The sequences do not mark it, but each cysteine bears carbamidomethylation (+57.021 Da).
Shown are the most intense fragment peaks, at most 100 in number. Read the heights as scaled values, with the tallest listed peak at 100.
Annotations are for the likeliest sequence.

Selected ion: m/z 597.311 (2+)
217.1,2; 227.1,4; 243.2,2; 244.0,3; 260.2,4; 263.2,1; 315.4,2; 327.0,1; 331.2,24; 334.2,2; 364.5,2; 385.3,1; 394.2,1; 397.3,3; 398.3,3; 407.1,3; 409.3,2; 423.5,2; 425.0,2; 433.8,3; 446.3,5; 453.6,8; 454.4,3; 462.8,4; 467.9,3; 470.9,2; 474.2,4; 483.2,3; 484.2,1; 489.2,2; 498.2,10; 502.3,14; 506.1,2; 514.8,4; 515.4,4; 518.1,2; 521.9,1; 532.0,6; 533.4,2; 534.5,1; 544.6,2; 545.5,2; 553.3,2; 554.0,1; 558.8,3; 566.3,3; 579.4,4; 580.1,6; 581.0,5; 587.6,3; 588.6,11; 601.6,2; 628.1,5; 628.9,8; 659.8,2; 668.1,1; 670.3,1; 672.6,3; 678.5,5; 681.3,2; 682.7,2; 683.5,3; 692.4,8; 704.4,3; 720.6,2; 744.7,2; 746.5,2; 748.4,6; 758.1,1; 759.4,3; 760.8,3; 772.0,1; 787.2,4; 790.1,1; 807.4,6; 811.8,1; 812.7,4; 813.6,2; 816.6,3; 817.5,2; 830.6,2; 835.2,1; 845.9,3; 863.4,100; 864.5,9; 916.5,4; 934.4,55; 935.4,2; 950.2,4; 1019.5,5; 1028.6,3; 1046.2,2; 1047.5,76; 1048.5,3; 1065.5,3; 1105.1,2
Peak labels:
  260.2 y2
  331.2 y3
  446.3 y4
  692.4 y6
  502.3 b4
  748.4 b6
  863.4 b7
  934.4 b8
  1047.5 b9
  227.1 b2-NH3
  916.5 b8-H2O
  474.2 a4
  1019.5 a9
  588.6 prec-H2O++
  864.5 b7 M+1
  935.4 b8 M+1
  1048.5 b9 M+1
Peptide candidates: {"SREEVFDALK": "99%"}
Calculated mass: 1192.6088 Da
Bonds covered: 5 of 9
Precursor neutral mass: 1192.607 Da

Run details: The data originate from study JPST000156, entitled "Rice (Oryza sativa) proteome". Organism: Oryza sativa. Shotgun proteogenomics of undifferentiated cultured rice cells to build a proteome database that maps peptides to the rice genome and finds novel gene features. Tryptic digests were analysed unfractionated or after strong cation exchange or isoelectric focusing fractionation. Experimental condition: material: undifferentiated cultured cells; extract: tryptic digest. Digest: trypsin. Mass spectrometer used: LTQ Orbitrap. Fragment masses are of low resolution, good to about 0.5 m/z.